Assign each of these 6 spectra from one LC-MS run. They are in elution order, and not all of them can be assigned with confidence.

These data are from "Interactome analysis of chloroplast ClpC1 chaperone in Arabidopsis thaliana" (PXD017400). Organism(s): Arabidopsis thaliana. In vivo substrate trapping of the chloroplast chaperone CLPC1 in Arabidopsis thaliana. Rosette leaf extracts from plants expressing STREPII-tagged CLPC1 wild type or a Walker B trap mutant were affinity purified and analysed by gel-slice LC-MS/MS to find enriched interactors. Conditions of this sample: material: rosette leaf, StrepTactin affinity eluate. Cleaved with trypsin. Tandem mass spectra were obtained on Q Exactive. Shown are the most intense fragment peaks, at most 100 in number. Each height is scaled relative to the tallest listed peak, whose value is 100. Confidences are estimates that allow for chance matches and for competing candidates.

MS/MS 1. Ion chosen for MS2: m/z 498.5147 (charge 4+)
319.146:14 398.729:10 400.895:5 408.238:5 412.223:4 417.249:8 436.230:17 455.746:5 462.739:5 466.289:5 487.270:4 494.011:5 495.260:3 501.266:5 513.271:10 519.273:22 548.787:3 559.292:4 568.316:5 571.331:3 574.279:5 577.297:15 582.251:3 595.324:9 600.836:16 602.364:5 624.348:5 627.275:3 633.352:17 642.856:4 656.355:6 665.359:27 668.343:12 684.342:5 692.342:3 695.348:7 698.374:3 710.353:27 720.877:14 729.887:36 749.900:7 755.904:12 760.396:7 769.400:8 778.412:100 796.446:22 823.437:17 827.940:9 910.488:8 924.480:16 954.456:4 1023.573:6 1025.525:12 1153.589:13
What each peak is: 319.146 b3-H2O; 400.895 y9³⁺; 408.238 a4; 417.249 y3; 436.230 b4; 487.270 y7²⁺; 494.011 precursor-H2O⁴⁺; 519.273 y12³⁺; 574.279 b10²⁺; 600.836 y9²⁺; 602.364 y4; 656.355 y10-H2O²⁺; 665.359 y10²⁺; 695.348 b12²⁺; 720.877 y11-H2O²⁺; 729.887 y11²⁺; 769.400 y12-H2O²⁺; 778.412 y12²⁺; 827.940 y13²⁺
Plausible peptides:
* HAQVPEEARELEK[Carbamidomethyl]ELR (0.70)
* something unlisted (0.30)

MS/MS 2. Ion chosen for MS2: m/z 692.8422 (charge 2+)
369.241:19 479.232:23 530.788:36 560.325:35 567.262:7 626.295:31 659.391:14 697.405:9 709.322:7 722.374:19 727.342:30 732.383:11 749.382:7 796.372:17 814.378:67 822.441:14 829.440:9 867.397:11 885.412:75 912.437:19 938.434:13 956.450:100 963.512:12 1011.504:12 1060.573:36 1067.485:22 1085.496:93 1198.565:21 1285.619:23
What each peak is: 479.232 y4; 626.295 y5; 709.322 y6-H2O; 727.342 y6; 796.372 y7-H2O; 814.378 y7; 867.397 y8-H2O; 885.412 y8; 938.434 y9-H2O; 956.450 y9; 1067.485 y10-H2O; 1085.496 y10; 1198.565 y11; 1285.619 y12
Plausible peptides:
* VSIEAASTFGW[Dioxidation]GK (0.85)
* something unlisted (0.15)

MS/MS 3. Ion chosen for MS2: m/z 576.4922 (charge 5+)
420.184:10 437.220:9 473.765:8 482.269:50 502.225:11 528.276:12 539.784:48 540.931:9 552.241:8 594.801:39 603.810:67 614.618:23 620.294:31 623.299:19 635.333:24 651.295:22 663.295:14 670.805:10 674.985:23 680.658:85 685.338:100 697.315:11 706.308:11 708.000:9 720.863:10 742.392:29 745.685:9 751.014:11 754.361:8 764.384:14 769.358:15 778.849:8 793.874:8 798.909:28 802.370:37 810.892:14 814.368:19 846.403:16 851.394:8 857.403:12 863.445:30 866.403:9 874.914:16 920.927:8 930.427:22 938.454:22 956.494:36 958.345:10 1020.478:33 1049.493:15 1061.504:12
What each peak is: 482.269 y8²⁺; 539.784 y9²⁺; 594.801 y10-H2O²⁺; 603.810 y10²⁺; 635.333 b6; 685.338 y11²⁺; 764.384 b7; 798.909 y13²⁺; 863.445 b8
Plausible peptides:
* LVLLGDEVYQQNIYQDERPFISSK with an aluminium ion in place of three protons (+23.958 Da); the site is not settled (0.40)
* something unlisted (0.60)

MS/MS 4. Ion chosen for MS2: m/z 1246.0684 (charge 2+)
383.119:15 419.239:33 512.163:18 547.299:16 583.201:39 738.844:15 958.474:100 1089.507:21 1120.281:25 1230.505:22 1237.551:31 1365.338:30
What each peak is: 383.119 b4; 419.239 y3; 512.163 b5; 547.299 y4; 583.201 b6; 958.474 y8; 1089.507 y9; 1237.551 precursor-NH3²⁺
Plausible peptides:
* SAAEEALQSFSGVTMPNAEQPFR, carrying an aluminium ion in place of three protons (+23.958 Da) at an undetermined site (0.40)
* something unlisted (0.60)

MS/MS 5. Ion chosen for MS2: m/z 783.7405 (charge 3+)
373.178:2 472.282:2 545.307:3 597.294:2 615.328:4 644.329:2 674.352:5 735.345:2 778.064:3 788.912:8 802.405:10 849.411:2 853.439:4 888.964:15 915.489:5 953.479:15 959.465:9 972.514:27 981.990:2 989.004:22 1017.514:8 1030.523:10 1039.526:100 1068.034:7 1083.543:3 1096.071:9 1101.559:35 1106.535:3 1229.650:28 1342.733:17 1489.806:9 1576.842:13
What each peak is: 545.307 y4; 615.328 y10²⁺; 644.329 b6; 674.352 y5; 778.064 precursor-NH3³⁺; 788.912 y13²⁺; 802.405 y6; 853.439 y14²⁺; 888.964 y15²⁺; 915.489 y7; 953.479 y16²⁺; 972.514 y8; 989.004 y17²⁺; 1030.523 y18-H2O²⁺; 1039.526 y18²⁺; 1083.543 y9-H2O; 1096.071 y19²⁺; 1101.559 y9; 1229.650 y10; 1342.733 y11; 1489.806 y12; 1576.842 y13
Plausible peptides:
* [Carbamidomethyl]-TLTAEAESFLKEGIQEQLER (0.70)
* something unlisted (0.30)

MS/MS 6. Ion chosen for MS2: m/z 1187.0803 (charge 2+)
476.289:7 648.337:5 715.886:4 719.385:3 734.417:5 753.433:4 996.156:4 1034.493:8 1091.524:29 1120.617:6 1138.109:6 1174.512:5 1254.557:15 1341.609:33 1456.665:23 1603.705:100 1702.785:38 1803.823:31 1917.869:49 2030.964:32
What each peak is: 476.289 y4; 648.337 y6; 1034.493 y9; 1091.524 y10; 1254.557 y11; 1341.609 y12; 1603.705 y14; 1702.785 y15; 1803.823 y16; 1917.869 y17; 2030.964 y18
Plausible peptides:
* GTAILNTVFDSYGPW[Dioxidation]AGDISTR (0.85)
* something unlisted (0.15)